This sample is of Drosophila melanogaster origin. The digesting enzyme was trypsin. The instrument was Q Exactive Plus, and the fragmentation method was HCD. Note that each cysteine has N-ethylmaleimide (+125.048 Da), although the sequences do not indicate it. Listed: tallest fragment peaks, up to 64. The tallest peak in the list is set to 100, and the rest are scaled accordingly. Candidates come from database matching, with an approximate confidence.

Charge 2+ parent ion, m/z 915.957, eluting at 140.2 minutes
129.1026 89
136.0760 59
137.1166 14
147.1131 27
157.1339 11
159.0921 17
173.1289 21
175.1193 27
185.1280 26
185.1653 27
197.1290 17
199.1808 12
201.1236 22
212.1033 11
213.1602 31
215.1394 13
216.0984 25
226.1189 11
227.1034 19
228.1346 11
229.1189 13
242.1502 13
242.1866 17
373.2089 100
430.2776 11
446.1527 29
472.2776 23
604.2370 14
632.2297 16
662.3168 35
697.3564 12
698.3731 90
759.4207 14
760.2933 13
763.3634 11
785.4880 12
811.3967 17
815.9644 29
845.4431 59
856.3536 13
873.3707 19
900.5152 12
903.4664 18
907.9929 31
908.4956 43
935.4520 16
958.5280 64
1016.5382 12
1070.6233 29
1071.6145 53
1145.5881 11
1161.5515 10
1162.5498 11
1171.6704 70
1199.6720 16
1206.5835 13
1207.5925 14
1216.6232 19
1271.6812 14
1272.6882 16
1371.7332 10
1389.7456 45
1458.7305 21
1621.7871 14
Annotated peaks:
  147.1131 y1
  373.2089 y3
  472.2776 y4
  698.3731 y6
  845.4431 y7
  958.5280 y8
  1071.6145 y9
  1199.6720 y10
  216.0984 b2
  446.1527 b4
  632.2297 b5
  760.2933 b6
  873.3707 b7
  129.1026 y1-H2O
  856.3536 b7-NH3
  604.2370 a5
  159.0921 Imm-W
Top candidate: NTDDWQIIFPEVPEK
How sure: very likely, 90%
PTMs: none; Chemical formula: C84H123N19O27; Share of listed intensity explained: 41%; Backbone bonds with an ion: 10 of 14; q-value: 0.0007; Protein match: RE13646p (PNKP, Q8MZ20); Residues: 187-201; Taxon: Drosophila melanogaster; Neutral mass: 1829.899 Da